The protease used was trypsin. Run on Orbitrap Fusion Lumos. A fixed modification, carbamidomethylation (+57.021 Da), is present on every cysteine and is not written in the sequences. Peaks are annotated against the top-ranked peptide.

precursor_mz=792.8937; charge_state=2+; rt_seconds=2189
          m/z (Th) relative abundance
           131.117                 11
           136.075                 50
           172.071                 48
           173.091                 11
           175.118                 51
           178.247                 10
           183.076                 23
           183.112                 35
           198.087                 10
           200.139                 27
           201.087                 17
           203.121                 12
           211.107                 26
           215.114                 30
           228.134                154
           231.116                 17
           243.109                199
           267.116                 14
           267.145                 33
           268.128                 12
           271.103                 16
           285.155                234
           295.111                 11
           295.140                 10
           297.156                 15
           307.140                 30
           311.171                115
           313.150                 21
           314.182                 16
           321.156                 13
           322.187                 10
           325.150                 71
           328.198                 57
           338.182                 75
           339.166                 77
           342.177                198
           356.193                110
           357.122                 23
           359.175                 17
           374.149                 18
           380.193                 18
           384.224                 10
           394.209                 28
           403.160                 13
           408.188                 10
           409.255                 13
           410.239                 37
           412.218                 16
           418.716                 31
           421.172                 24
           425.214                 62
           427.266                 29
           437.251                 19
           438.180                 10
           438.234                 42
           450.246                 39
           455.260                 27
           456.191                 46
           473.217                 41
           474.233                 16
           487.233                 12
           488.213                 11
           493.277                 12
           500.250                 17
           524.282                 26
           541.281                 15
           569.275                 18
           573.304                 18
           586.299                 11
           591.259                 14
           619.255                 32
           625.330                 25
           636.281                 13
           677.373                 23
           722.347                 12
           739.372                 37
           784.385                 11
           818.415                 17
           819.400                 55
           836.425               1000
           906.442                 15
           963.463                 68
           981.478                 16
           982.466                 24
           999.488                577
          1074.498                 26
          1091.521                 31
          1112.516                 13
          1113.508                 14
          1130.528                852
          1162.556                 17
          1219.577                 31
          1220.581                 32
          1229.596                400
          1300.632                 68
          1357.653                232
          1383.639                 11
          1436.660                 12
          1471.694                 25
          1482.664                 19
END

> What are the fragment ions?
{"y1": 175.118, "y2": 338.182, "y3": 425.214, "y4": 524.282, "y5": 625.330, "y6": 739.372, "y7": 836.425, "y7++": 418.716, "y8": 999.488, "y8++": 500.250, "y9": 1130.528, "y10": 1229.596, "y11": 1300.632, "y12": 1357.653, "y13": 1471.694, "b2": 228.134, "b3": 285.155, "b4": 356.193, "b5": 455.260, "b6": 586.299, "y2-NH3": 321.156, "y3-NH3": 408.188, "y6-NH3": 722.347, "y7-H2O": 818.415, "y7-NH3": 819.400, "y8-H2O": 981.478, "y8-NH3": 982.466, "y9-H2O": 1112.516, "y9-NH3": 1113.508, "b2-NH3": 211.107, "b3-H2O": 267.145, "b3-NH3": 268.128, "b4-NH3": 339.166, "b5-H2O": 437.251, "b5-NH3": 438.234, "b6-NH3": 569.275, "a2": 200.139, "a4": 328.198, "a5": 427.266, "parent-NH3++": 784.385, "internal NG": 172.071, "internal VM-CO": 203.121, "internal VM": 231.116, "internal NGA": 243.109, "internal MY-CO": 267.116, "internal MY": 295.111, "internal PNT-H2O": 295.140, "internal PNT": 313.150, "internal NGAV": 342.177, "internal GAVM": 359.175, "internal PNTV": 412.218, "immonium Y": 136.075}

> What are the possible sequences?
INGAVMYPNTVSYR 99%

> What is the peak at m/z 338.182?
The peak at m/z 338.182 comes from y2, that is, the last 2 residues (YR), charge 1+.

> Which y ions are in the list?
y1, y2, y3, y4, y5, y6, y7, y8, y9, y10, y11, y12 and y13.